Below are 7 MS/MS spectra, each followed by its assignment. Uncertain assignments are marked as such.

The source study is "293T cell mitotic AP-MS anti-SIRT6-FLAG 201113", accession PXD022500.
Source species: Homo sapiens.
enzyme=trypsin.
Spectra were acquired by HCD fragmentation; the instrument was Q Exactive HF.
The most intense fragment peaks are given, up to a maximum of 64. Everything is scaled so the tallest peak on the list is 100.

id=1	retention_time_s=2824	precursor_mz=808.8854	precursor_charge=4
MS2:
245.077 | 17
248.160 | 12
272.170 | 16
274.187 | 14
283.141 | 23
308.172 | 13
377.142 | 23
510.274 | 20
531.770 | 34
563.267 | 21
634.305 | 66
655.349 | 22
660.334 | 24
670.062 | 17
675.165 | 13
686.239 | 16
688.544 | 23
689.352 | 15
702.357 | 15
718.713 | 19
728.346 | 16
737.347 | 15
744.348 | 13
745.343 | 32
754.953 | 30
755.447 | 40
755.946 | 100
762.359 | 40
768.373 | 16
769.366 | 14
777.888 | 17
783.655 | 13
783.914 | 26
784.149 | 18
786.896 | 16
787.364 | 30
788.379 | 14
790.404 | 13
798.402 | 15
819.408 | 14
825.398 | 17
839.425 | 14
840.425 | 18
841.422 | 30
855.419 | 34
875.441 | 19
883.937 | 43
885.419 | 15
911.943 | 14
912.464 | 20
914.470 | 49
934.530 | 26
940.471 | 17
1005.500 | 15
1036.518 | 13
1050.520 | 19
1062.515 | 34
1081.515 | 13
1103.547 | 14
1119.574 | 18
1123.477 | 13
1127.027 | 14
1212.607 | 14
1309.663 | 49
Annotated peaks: -
Matches: no confident match
Neutral mass: 3231.512 Da

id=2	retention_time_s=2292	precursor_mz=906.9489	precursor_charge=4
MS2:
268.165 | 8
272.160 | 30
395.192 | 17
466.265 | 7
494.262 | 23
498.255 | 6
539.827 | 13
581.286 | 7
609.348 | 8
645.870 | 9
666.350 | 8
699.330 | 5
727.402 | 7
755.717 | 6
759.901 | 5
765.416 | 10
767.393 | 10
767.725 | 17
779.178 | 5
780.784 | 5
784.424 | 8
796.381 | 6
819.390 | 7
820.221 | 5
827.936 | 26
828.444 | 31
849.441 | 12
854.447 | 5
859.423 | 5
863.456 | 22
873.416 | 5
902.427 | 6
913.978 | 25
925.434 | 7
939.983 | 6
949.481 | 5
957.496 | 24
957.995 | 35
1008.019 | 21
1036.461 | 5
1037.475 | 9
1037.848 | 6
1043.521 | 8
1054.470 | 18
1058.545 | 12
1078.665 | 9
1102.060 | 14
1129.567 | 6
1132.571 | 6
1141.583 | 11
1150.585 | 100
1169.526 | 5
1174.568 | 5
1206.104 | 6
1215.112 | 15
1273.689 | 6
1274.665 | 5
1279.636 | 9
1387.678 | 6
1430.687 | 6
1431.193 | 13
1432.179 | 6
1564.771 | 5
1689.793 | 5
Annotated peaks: y(5) at 609.348, y(9)(2+) at 539.827, y(11)(2+) +PD at 645.870, y(12)(2+) +Y at 727.402, y(13)(2+) +N at 784.424, y(14)(2+) +S at 827.936, y(15)(2+) +A at 863.456, y(16)(2+) +T at 913.978, y(17)(2+) +S at 957.496, y(18)(2+) +T at 1008.019, y(19)(2+) +T at 1058.545, y(20)(2+) +S at 1102.060, y(21)(2+) +P at 1150.585, y(21)(3+) at 767.393, y(22)(2+) +E at 1215.112, y(23)(2+) +E at 1279.636, y(26)(2+) +SNT at 1430.687, b(2) +[Carbamidomethyl]-IT at 272.160, b(4) +PE at 498.255, b(6) +PA at 666.350, b(7) +V at 765.416, y(11)-NH3 at 1273.689, y(15)-H2O(2+) at 854.447, y(21)-H2O(2+) at 1141.583, y(22)-H2O(2+) at 1206.104, PAV internal at 268.165, PEPA internal at 395.192, PEPAV internal at 494.262, y(21)(3+) isotope at 767.725, y(14)(2+) isotope at 828.444, y(17)(2+) isotope at 957.995, y(26)(2+) isotope at 1431.193
Matches:
- [Carbamidomethyl]-ITPEPAVSNTEEPSTTSTASNYPDVLTRPSLHR, probability 0.75
Neutral mass: 3623.766 Da

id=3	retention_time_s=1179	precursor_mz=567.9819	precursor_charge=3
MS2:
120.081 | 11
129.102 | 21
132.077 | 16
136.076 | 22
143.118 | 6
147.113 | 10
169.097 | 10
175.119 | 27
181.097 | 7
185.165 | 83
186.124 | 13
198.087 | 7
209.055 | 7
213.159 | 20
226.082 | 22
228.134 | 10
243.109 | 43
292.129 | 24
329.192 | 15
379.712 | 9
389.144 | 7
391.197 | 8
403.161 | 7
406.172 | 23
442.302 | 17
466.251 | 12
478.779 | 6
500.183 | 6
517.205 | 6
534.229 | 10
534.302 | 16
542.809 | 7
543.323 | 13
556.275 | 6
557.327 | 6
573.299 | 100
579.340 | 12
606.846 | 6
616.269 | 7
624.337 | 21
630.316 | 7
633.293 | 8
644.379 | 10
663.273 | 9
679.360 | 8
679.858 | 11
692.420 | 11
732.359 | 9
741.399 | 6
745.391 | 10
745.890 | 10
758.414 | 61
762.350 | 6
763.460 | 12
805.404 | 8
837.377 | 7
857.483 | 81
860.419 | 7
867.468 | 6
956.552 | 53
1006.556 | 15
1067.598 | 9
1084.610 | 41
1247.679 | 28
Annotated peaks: y(1) +R at 175.119, y(5) at 573.299, y(6) +K[Carbamidomethyl] at 758.414, y(6)(2+) at 379.712, y(7) +V at 857.483, y(8) +V at 956.552, y(8)(2+) at 478.779, y(9) +Q at 1084.610, y(9)(2+) at 542.809, y(10) +Y at 1247.679, y(10)(2+) at 624.337, y(12)(2+) +NQ at 745.391, b(2) +VI at 213.159, y(5)-NH3 at 556.275, y(11)-H2O(2+) at 679.360, y(11)-NH3(2+) at 679.858, a(2) at 185.165, IN internal at 228.134, NQ internal at 243.109, QY internal at 292.129, YQV internal at 391.197, NQY internal at 406.172, NQYQ internal at 534.229, imm(Y) at 136.076, y(12)(2+) isotope at 745.890
Matches:
- VINQYQVVK[Carbamidomethyl]PTAER, probability 0.75
Neutral mass: 1700.924 Da

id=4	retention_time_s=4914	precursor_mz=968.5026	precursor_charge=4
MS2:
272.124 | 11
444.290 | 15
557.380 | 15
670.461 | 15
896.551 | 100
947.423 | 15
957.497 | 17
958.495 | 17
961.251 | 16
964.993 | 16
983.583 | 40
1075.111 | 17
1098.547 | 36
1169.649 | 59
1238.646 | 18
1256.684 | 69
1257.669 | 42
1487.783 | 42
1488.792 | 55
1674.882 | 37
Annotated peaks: y(4) at 444.290, y(5) +L at 557.380, y(6) +L at 670.461, y(8) +PE at 896.551, y(9) +S at 983.583, y(11) +GE at 1169.649, y(12) +S at 1256.684, b(14) at 1487.783, b(14) isotope at 1488.792
Matches:
- GLVDIQPHWVSALAWPEEGPATAWSGESPELLLVGR selected as M+3, probability 0.60
Neutral mass: 3869.981 Da (M+3 peak)

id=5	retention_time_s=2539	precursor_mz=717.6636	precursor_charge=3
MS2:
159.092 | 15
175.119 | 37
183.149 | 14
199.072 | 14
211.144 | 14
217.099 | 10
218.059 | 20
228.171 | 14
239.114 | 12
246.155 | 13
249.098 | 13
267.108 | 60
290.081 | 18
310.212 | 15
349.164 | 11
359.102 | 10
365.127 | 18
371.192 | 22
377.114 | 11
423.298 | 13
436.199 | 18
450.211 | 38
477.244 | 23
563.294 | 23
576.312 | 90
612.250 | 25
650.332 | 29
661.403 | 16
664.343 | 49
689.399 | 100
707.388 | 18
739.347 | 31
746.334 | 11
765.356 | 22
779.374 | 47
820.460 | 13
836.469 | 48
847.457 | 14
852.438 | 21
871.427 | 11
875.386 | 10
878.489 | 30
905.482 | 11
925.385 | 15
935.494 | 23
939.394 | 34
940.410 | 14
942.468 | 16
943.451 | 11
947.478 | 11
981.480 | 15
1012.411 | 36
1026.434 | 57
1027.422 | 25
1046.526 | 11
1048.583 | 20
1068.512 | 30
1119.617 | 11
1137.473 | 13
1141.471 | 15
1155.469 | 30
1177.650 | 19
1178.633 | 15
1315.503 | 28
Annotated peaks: y(1) +R at 175.119, y(2) +C[Propionamide] at 349.164, y(3) +T at 450.211, y(4) +L at 563.294, y(5) +T at 664.343, y(6) +D at 779.374, y(7) +C[Carbamidomethyl] at 939.394, y(8) +S at 1026.434, y(9) +E at 1155.469, y(10) +C[Carbamidomethyl] at 1315.503, b(2) +HE at 267.108, b(4) +PL at 477.244, b(5) +V at 576.312, b(6) +L at 689.399, b(7) +F at 836.469, y(3)-NH3(2+) at 217.099, y(9)-H2O at 1137.473, b(2)-H2O at 249.098, a(2) at 239.114, a(6) at 661.403, PL-CO internal at 183.149, PL internal at 211.144, C[Carbamidomethyl]E internal at 290.081, PLV internal at 310.212, C[Carbamidomethyl]ES-H2O internal at 359.102, C[Carbamidomethyl]ES internal at 377.114, PLVL internal at 423.298
Matches:
- HEPLVLFC[Carbamidomethyl]ESC[Carbamidomethyl]DTLTC[Propionamide]R, probability 0.75
Neutral mass: 2149.969 Da

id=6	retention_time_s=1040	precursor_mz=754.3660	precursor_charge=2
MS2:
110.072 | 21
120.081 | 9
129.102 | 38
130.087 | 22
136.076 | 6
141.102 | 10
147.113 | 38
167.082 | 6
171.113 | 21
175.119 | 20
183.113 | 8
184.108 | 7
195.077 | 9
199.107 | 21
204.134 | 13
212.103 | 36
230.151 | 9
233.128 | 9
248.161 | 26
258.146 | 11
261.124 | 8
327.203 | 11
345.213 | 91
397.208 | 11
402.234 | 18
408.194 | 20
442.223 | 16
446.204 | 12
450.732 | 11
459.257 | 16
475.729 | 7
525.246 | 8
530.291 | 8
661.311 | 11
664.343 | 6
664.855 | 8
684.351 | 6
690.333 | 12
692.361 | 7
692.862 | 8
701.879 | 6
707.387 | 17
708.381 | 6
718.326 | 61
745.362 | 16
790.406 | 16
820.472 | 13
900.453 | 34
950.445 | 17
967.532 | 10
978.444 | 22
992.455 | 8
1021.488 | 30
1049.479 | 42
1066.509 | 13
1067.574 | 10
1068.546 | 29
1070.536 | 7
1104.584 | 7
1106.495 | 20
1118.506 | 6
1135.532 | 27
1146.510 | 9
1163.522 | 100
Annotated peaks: y(1) +K at 147.113, y(2) +T at 248.161, y(3) +P at 345.213, y(4) +N at 459.257, y(5) +A at 530.291, y(7) +PY at 790.406, y(9) +FE at 1066.509, b(6) at 718.326, b(7)(2+) +P at 408.194, b(8) +Y at 978.444, b(9) +A at 1049.479, b(9)(2+) at 525.246, b(10) +N at 1163.522, y(1)-H2O at 129.102, y(1)-NH3 at 130.087, y(2)-H2O at 230.151, y(3)-H2O at 327.203, a(6) at 690.333, a(8) at 950.445, a(9) at 1021.488, a(10) at 1135.532, precursor-H2O(2+) at 745.362, PT-CO internal at 171.113, NP-CO internal at 184.108, PT internal at 199.107, NP internal at 212.103, PY-CO internal at 233.128, PY internal at 261.124, PYAN internal at 446.204, imm(F) at 120.081, imm(Y) at 136.076
Matches:
- [Carbamidomethyl]-GGNRFEPYANPTK, probability 0.65
Neutral mass: 1506.717 Da

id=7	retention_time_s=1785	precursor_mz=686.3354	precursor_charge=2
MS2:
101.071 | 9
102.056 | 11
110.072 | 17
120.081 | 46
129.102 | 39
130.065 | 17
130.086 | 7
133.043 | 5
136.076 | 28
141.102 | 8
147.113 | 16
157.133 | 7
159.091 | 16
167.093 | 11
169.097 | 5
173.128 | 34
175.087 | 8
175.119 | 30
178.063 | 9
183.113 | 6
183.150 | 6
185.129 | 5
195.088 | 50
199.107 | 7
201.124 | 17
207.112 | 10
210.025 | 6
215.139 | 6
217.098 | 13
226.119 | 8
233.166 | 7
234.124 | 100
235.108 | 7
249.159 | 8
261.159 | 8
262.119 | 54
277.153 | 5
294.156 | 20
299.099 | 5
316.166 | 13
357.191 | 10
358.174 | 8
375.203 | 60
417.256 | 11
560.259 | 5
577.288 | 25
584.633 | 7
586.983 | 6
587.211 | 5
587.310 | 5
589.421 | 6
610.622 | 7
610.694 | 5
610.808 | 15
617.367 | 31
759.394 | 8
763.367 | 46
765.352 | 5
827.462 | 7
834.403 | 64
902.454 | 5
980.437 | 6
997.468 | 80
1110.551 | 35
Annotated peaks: y(1) +R at 175.119, y(3) +GK[Carbamidomethyl] at 417.256, y(4) +C[Carbamidomethyl] at 577.288, y(5) +W at 763.367, y(6) +A at 834.403, y(7) +Y at 997.468, y(8) +L at 1110.551, b(2) +NF at 262.119, b(3) +L at 375.203, y(4)-NH3 at 560.259, y(7)-NH3 at 980.437, b(3)-H2O at 357.191, b(3)-NH3 at 358.174, a(2) at 234.124, YA-CO internal at 207.112, FL-CO internal at 233.166, YA internal at 235.108, LY-CO internal at 249.159, FL internal at 261.159, LY internal at 277.153, imm(F) at 120.081, imm(C(cam)) at 133.043, imm(Y) at 136.076, imm(W) at 159.091
Matches:
- NFLYAWC[Carbamidomethyl]GK[Carbamidomethyl]R, probability 0.75
Neutral mass: 1370.656 Da